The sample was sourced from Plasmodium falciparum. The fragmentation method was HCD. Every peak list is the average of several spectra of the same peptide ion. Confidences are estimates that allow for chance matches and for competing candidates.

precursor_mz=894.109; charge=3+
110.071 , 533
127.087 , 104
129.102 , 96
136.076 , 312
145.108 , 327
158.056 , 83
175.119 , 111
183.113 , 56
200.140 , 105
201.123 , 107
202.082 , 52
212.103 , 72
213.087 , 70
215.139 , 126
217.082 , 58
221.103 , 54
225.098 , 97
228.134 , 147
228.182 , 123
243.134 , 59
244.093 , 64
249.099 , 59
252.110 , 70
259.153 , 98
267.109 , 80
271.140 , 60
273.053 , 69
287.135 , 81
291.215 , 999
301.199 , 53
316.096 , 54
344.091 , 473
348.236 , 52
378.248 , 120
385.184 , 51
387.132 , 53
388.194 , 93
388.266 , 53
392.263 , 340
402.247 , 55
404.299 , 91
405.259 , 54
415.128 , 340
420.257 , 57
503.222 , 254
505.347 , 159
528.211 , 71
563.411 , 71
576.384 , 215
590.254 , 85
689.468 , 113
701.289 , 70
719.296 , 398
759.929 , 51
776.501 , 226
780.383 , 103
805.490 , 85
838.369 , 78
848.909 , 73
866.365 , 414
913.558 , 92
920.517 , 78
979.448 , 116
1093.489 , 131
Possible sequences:
1. [+144.1021]-NEDSEFINISC[+57.0215]GEQHSLALTK[+144.1021] - very strong
Mods: an iTRAQ 4-plex tag on the N-terminus, carbamidomethylation on C11 and an iTRAQ 4-plex tag on K21
Chemical formula: C108[13C]6H182N30[15N]2O40S
Calculated mass: 2679.3054 Da
Share of listed intensity explained: 60%
Order not shown by the fragments: I9-Q14
Annotated peaks:
110.071 , 533 "imm H"
127.087 , 104 "unassigned"
129.102 , 96 "unassigned"
136.076 , 312 "unassigned"
145.108 , 327 "whole tag"
158.056 , 83 "unassigned"
175.119 , 111 "unassigned"
183.113 , 56 "int. IS-18"
200.140 , 105 "int. IN-28"
201.123 , 107 "int. IS"
202.082 , 52 "unassigned"
212.103 , 72 "unassigned"
213.087 , 70 "unassigned"
215.139 , 126 "int. LT"
217.082 , 58 "int. SE"
221.103 , 54 "unassigned"
225.098 , 97 "int. HS"
228.134 , 147 "int. IN"
228.182 , 123 "unassigned"
243.134 , 59 "unassigned"
244.093 , 64 "unassigned"
249.099 , 59 "unassigned"
252.110 , 70 "unassigned"
259.153 , 98 "b1"
267.109 , 80 "unassigned"
271.140 , 60 "unassigned"
273.053 , 69 "unassigned"
287.135 , 81 "unassigned"
291.215 , 999 "y1"
301.199 , 53 "unassigned"
316.096 , 54 "unassigned"
344.091 , 473 "unassigned"
348.236 , 52 "unassigned"
378.248 , 120 "unassigned"
385.184 , 51 "unassigned"
387.132 , 53 "unassigned"
388.194 , 93 "b2"
388.266 , 53 "unassigned"
392.263 , 340 "y2"
402.247 , 55 "unassigned"
404.299 , 91 "unassigned"
405.259 , 54 "unassigned"
415.128 , 340 "unassigned"
420.257 , 57 "unassigned"
503.222 , 254 "b3"
505.347 , 159 "y3"
528.211 , 71 "unassigned"
563.411 , 71 "unassigned"
576.384 , 215 "y4"
590.254 , 85 "b4"
689.468 , 113 "y5"
701.289 , 70 "b5-18"
719.296 , 398 "b5"
759.929 , 51 "unassigned"
776.501 , 226 "y6"
780.383 , 103 "unassigned"
805.490 , 85 "unassigned"
838.369 , 78 "a6"
848.909 , 73 "unassigned"
866.365 , 414 "b6"
913.558 , 92 "y7"
920.517 , 78 "unassigned"
979.448 , 116 "b7"
1093.489 , 131 "b8"